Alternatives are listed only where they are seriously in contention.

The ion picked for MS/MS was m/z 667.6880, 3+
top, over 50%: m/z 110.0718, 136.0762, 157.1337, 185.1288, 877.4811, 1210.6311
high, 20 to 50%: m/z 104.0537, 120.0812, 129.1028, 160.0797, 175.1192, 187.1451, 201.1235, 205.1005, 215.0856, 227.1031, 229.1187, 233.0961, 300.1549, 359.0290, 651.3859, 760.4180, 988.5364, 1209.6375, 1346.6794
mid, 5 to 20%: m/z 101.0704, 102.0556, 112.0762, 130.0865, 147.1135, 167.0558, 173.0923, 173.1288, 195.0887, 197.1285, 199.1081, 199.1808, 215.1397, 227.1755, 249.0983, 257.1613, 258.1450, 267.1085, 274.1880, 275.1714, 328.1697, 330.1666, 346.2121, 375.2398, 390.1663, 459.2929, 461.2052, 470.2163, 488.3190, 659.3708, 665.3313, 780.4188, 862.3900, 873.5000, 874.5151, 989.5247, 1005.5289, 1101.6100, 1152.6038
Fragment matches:
| m/z | ion |
|---|---|
| 101.0704 | Imm-Q |
| 102.0556 | Imm-E |
| 110.0718 | Imm-H |
| 120.0812 | Imm-F |
| 136.0762 | Imm-Y |
| 157.1337 | a2 |
| 173.1288 | int(TV-CO) |
| 175.1192 | y1 |
| 185.1288 | b2 |
| 187.1451 | int(IT-CO) |
| 195.0887 | int(HG) |
| 197.1285 | int(IT-H2O) |
| 199.1081 | int(PE-CO) |
| 201.1235 | int(TV) |
| 215.1397 | int(IT) |
| 227.1031 | int(PE) |
| 229.1187 | int(ID) |
| 249.0983 | int(EH-H2O) |
| 257.1613 | y2-NH3 |
| 267.1085 | int(EH) |
| 274.1880 | y2 |
| 300.1549 | int(AID) |
| 375.2398 | y3 |
| 390.1663 | int(PEY) |
| 470.2163 | int(HGFQ) |
| 488.3190 | y4 |
| 651.3859 | y5 |
| 665.3313 | y11-NH3 2+ |
| 780.4188 | y6 |
| 877.4811 | y7 |
| 1005.5289 | y8 |
| 1152.6038 | y9 |
| 1209.6375 | y10 |
| 1210.6311 | y10 13C |
| 1346.6794 | y11 |
Assignment: IAIDIEHGFQPEYITVR (0.99)
Modified residues: none | Monoisotopic mass: 2000.0367 Da | Precursor error: +2.7 ppm | Intensity explained: 68% | Cleavages seen: 12 of 16 | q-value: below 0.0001 | From protein: DNA topoisomerase 1 (topA, A0AA87NPK7) | Measured neutral mass: 2000.042 Da
Probable second peptide in the scan: MTLDLTAELAQK/2 at m/z 667.36, with y1 147.1135, b2 233.0961, y2 275.1714, y3 346.2121, y4 459.2929, b4 461.2052, y6 659.3708, y7 760.4180, y8 873.5000, y9 988.5364, y10 1101.6100

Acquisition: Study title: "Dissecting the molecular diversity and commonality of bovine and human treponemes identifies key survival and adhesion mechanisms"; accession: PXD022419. Proteins were subjected to digestion with trypsin. Instrument of acquisition: Q Exactive.